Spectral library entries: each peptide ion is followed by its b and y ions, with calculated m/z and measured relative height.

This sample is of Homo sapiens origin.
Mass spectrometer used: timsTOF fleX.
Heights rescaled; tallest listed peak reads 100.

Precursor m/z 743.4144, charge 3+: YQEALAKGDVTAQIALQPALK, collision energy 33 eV
Masse 421.1718, Int. 84 [b3+]
Masse 428.2867, Int. 35 [y4+]
Masse 556.3453, Int. 46 [y5+]
Masse 588.7984, Int. 100 [b11++]
Masse 669.4294, Int. 24 [y6+]
Masse 676.3301, Int. 67 [b6+]
Masse 740.4665, Int. 28 [y7+]
Masse 776.9565, Int. 77 [y15++]
Masse 780.4069, Int. 92 [b15++]
Masse 853.5505, Int. 31 [y8+]
Masse 904.5356, Int. 69 [y18++]
Masse 981.6091, Int. 63 [y9+]
Masse 1247.6266, Int. 54 [b12+]

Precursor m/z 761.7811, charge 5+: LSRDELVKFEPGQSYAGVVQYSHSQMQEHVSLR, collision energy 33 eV
Masse 357.2245, Int. 42 [b3+]
Masse 375.2350, Int. 42 [y3+]
Masse 474.3035, Int. 42 [y4+]
Masse 544.8086, Int. 34 [b9++]
Masse 564.2849, Int. 73 [y9++]
Masse 607.8010, Int. 100 [y10++]
Masse 609.3299, Int. 83 [b10++]
Masse 611.3624, Int. 47 [y5+]
Masse 676.3304, Int. 41 [y11++]
Masse 686.3670, Int. 73 [b12++]
Masse 714.3781, Int. 64 [b6+]
Masse 719.8464, Int. 75 [y12++]
Masse 740.4050, Int. 28 [y6+]
Masse 750.3963, Int. 60 [b13++]
Masse 793.9123, Int. 46 [b14++]
Masse 801.3781, Int. 90 [y13++]
Masse 813.4465, Int. 42 [b7+]
Masse 865.4073, Int. 85 [y14++]
Masse 868.4636, Int. 63 [y7+]
Masse 875.4440, Int. 30 [b15++]
Masse 910.9625, Int. 73 [b16++]
Masse 914.9416, Int. 61 [y15++]
Masse 939.4733, Int. 44 [b17++]
Masse 941.5414, Int. 60 [b8+]
Masse 989.0074, Int. 61 [b18++]
Masse 992.9865, Int. 62 [y17++]
Masse 999.5040, Int. 12 [y8+]
Masse 1028.5051, Int. 21 [y18++]
Masse 1088.6099, Int. 25 [b9+]
Masse 1110.0367, Int. 45 [y19++]
Masse 1153.5527, Int. 47 [y20++]
Masse 1214.5946, Int. 28 [y10+]
Masse 1217.6525, Int. 44 [b10+]

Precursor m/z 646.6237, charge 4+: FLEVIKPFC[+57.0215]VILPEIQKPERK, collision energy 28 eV
Masse 390.2024, Int. 22 [b3+]
Masse 449.7771, Int. 72 [y7++]
Masse 489.2708, Int. 33 [b4+]
Masse 529.3093, Int. 35 [y4+]
Masse 562.8248, Int. 44 [y9++]
Masse 602.3548, Int. 42 [b5+]
Masse 617.3386, Int. 82 [b10++]
Masse 619.3668, Int. 60 [y10++]
Masse 657.4042, Int. 9 [y5+]
Masse 673.8807, Int. 52 [b11++]
Masse 675.9088, Int. 46 [y11++]
Masse 725.4431, Int. 37 [y12++]
Masse 785.4628, Int. 25 [y6+]
Masse 927.5189, Int. 100 [y15++]
Masse 991.5664, Int. 40 [y16++]
Masse 1027.5895, Int. 17 [y8+]
Masse 1124.6422, Int. 18 [y9+]
Masse 1134.6016, Int. 24 [b9+]
Masse 1237.7263, Int. 31 [y10+]

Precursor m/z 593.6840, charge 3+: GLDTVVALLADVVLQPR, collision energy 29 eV
Masse 400.2303, Int. 60 [y3+]
Masse 486.2558, Int. 44 [b5+]
Masse 513.3143, Int. 21 [y4+]
Masse 612.3828, Int. 100 [y5+]
Masse 711.4512, Int. 65 [y6+]
Masse 769.4454, Int. 53 [b8+]
Masse 826.4781, Int. 43 [y7+]
Masse 897.5153, Int. 69 [y8+]
Masse 1068.5935, Int. 36 [b11+]

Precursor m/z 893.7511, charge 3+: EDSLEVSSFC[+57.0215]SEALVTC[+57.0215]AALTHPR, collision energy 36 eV
Masse 332.1088, Int. 25 [b3+]
Masse 409.2306, Int. 27 [y3+]
Masse 445.1929, Int. 19 [b4+]
Masse 510.2783, Int. 29 [y4+]
Masse 574.2355, Int. 45 [b5+]
Masse 623.3624, Int. 5 [y5+]
Masse 673.3039, Int. 38 [b6+]
Masse 694.3995, Int. 12 [y6+]
Masse 760.3359, Int. 21 [b7+]
Masse 843.4085, Int. 53 [y15++]
Masse 916.9427, Int. 12 [y16++]
Masse 925.4672, Int. 22 [y8+]
Masse 960.4587, Int. 73 [y17++]
Masse 994.4364, Int. 11 [b9+]
Masse 1003.9748, Int. 100 [y18++]
Masse 1026.5149, Int. 6 [y9+]
Masse 1053.5090, Int. 39 [y19++]
Masse 1118.0303, Int. 70 [y20++]
Masse 1125.5834, Int. 5 [y10+]
Masse 1174.5723, Int. 53 [y21++]
Masse 1218.0883, Int. 29 [y22++]
Masse 1238.6674, Int. 11 [y11+]

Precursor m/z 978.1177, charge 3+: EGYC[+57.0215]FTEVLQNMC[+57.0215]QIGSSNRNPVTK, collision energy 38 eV
Masse 347.2289, Int. 64 [y3+]
Masse 350.1347, Int. 52 [b3+]
Masse 444.2816, Int. 18 [y4+]
Masse 510.1653, Int. 40 [b4+]
Masse 558.3246, Int. 48 [y5+]
Masse 657.2337, Int. 23 [b5+]
Masse 714.4257, Int. 50 [y6+]
Masse 730.8674, Int. 60 [y13++]
Masse 758.2814, Int. 45 [b6+]
Masse 853.4091, Int. 67 [y15++]
Masse 917.4384, Int. 68 [y16++]
Masse 973.9804, Int. 45 [y17++]
Masse 986.3924, Int. 38 [b8+]
Masse 1023.5146, Int. 53 [y18++]
Masse 1059.5542, Int. 64 [y10+]
Masse 1088.0359, Int. 50 [y19++]
Masse 1099.4764, Int. 22 [b9+]
Masse 1138.5597, Int. 100 [y20++]
Masse 1212.0940, Int. 51 [y21++]
Masse 1292.1093, Int. 43 [y22++]

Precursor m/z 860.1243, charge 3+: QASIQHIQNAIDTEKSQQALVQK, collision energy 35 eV
Masse 686.4196, Int. 50 [y6+]
Masse 744.4069, Int. 63 [y13++]
Masse 775.3839, Int. 77 [b14++]
Masse 814.4781, Int. 21 [y7+]
Masse 901.5101, Int. 10 [y8+]
Masse 906.4792, Int. 51 [b8+]
Masse 1026.0476, Int. 100 [y18++]
Masse 1029.6051, Int. 9 [y9+]
Masse 1090.0769, Int. 21 [y19++]

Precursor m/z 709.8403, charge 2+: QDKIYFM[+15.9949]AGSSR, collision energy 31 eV
Masse 372.1878, Int. 19 [b3+]
Masse 477.2416, Int. 70 [y5+]
Masse 485.2718, Int. 43 [b4+]
Masse 624.2770, Int. 100 [y6+]
Masse 648.3351, Int. 43 [b5+]
Masse 771.3454, Int. 84 [y7+]
Masse 934.4088, Int. 62 [y8+]
Masse 942.4390, Int. 65 [b7+]
Masse 1047.4928, Int. 43 [y9+]